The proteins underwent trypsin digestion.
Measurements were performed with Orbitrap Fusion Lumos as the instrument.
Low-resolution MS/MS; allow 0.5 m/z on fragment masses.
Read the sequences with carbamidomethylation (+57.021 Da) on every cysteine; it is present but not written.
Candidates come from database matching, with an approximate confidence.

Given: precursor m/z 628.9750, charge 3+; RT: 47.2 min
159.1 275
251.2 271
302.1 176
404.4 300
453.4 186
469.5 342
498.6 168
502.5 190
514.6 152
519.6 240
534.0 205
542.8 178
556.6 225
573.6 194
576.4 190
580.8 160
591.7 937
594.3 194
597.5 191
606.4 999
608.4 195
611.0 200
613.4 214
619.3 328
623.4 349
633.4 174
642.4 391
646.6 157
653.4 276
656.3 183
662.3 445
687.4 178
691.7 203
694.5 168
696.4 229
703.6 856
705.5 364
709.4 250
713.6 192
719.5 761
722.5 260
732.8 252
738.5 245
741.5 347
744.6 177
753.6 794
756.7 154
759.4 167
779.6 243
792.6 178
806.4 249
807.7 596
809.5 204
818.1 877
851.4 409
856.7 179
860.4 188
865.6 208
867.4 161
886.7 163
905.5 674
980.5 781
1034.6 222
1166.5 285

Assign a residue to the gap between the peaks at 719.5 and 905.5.
Peak-to-peak difference 186.0; matches tryptophan (W), residue mass 186.1.

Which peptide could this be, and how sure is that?
LHEDINEEWISDKTR, probability 0.99

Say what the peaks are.
159.1 → imm. W
251.2 → b(2)
404.4 → y(3)
453.4 → y(7) 2+
591.7 → y(14) 3+
606.4 → y(5)
608.4 → b(5)
719.5 → y(6)
722.5 → b(6)
741.5 → b(12) 2+
753.6 → y(12) 2+
818.1 → y(13) 2+
851.4 → b(7)
886.7 → y(14) 2+
905.5 → y(7)
980.5 → b(8)
1034.6 → y(8)
1166.5 → b(9)

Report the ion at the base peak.
m/z 606.4 is identified as y(5), representing the last 5 residues (SDKTR), charge 1+.